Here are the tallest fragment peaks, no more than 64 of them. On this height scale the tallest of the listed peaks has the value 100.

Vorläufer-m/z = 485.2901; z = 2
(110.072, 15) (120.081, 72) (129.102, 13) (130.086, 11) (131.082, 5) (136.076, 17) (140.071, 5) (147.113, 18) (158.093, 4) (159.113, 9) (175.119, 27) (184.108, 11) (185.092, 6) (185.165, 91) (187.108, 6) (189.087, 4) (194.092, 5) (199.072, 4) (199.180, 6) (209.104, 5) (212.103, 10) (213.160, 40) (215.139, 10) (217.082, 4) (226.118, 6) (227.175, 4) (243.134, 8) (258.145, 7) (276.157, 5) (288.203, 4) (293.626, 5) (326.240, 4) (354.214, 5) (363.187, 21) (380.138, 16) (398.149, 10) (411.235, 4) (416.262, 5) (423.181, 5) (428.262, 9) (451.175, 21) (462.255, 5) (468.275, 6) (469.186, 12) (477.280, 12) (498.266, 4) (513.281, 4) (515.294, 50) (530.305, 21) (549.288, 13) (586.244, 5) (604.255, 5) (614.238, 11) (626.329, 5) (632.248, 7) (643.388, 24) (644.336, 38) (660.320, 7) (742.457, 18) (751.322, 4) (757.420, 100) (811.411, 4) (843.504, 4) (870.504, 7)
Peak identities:
- y1-NH3, 158.093
- y1, 175.119
- a2, 185.165
- internal ES-CO, 189.087
- internal ES-H2O, 199.072
- internal IL-CO, 199.180
- b2, 213.160
- internal LE-CO, 215.139
- internal ES, 217.082
- internal IL, 227.175
- internal LE, 243.134
- y3-NH3, 354.214
- y4-NH3, 411.235
- y4, 428.262
- y5-NH3, 498.266
- y5, 515.294
- y6-H2O, 626.329
- y6, 644.336
- y7, 757.420
- y8, 870.504
What it could be: {"VILESGPVR": "confident"}
Modifications: none
Monoisotopic mass: 968.5655 Da
Cleavages seen: 6 of 8
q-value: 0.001
Observed mass: 968.566 Da

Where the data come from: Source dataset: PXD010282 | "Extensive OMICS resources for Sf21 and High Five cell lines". Species in the dataset: Spodoptera frugiperda and Trichoplusia ni. Conditions of this sample: strain: Sf21; material: cells; extract: tryptic peptides, high pH reversed-phase prefractionated; method: MaxQuant Andromeda peak list, HCD FTMS. Digestion: trypsin. Charge deconvolution was applied to those fragments whose charge was readable.